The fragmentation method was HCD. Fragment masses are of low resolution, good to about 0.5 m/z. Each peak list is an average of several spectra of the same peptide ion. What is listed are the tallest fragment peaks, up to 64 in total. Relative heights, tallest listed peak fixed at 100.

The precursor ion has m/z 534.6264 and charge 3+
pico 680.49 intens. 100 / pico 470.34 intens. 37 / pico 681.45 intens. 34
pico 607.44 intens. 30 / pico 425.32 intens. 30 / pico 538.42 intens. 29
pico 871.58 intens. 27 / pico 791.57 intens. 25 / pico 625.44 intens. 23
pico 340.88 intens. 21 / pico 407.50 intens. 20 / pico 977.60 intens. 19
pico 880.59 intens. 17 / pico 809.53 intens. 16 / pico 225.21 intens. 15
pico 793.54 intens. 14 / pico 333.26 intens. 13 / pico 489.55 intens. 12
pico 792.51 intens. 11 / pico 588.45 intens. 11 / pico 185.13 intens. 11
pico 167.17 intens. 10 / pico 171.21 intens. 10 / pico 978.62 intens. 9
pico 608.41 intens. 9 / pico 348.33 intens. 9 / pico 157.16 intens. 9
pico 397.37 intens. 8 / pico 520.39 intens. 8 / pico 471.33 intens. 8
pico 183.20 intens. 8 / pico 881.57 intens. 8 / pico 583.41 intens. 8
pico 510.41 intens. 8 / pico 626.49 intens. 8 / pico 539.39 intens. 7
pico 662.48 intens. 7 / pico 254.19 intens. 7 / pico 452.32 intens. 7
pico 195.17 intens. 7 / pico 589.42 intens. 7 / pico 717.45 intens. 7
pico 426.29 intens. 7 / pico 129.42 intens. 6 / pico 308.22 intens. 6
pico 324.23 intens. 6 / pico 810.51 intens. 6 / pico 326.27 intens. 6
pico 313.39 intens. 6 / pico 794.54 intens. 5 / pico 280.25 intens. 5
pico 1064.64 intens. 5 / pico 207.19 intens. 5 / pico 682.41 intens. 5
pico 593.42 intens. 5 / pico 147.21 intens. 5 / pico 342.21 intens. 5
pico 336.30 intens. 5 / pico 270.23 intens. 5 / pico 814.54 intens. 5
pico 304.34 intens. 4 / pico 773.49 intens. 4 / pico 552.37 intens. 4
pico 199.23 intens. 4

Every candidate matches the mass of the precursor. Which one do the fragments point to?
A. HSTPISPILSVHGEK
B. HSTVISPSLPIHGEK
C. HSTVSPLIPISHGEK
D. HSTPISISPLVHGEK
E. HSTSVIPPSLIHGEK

HSTVISPSLPIHGEK, candidate B. The counts of b and y ions that match are 6 for A, 22 for B, 9 for C, 7 for D and 15 for E.

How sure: very strong, 99%
Peak labels: y6 at 680.49, y4 at 470.34, y6 iso1 at 681.45, b6-H2O at 607.44, b4 at 425.32, b5 at 538.42, b6 at 625.44, y6^2+ at 340.88, y9 at 977.60, y8 at 880.59, b8 at 809.53, b2 at 225.21, y7 at 793.54, y3 at 333.26, y9^2+ at 489.55, y3^2+ at 167.17, y9 iso1 at 978.62, b6-H2O iso1 at 608.41, y7^2+ at 397.37, b5-H2O at 520.39, y4 iso1 at 471.33, y8 iso1 at 881.57, y5 at 583.41, b5 iso1 at 539.39, y6-H2O at 662.48, y4-H2O at 452.32, b4 iso1 at 426.29, b3-H2O at 308.22, b8 iso1 at 810.51, b3 at 326.27, b6^2+ at 313.39, y7 iso1 at 794.54, y10 at 1064.64, b2-H2O at 207.19, y1 at 147.21